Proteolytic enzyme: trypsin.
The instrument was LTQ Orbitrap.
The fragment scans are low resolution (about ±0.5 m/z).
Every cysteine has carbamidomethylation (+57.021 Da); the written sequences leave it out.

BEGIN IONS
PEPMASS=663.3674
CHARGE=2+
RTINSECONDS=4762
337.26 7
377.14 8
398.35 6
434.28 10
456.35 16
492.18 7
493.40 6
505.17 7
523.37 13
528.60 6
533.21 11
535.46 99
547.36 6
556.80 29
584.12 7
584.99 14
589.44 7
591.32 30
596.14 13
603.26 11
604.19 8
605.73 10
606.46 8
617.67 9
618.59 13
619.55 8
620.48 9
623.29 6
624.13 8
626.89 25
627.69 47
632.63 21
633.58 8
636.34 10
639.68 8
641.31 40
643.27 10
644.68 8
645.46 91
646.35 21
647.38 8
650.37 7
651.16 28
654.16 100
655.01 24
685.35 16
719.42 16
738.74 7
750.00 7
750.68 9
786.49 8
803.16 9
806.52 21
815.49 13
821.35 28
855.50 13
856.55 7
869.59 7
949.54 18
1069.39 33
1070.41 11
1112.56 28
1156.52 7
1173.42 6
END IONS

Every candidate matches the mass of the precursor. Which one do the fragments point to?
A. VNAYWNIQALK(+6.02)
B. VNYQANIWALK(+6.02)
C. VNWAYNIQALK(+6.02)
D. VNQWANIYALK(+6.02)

Candidate B, VNYQANIWALK(+6.02). For the b and y ions, the match counts are 4 for A, 12 for B, 5 for C and 5 for D.

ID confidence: 99%
Peak labels: y3 337.26, b3 377.14, b4 505.17, y4 523.37, y9^2 556.80, y5 636.34, parent-H2O^2 654.16, y6 750.68, b7-NH3 786.49, y7 821.35, y8 949.54, y9 1112.56, b10-NH3 1156.52, b10 1173.42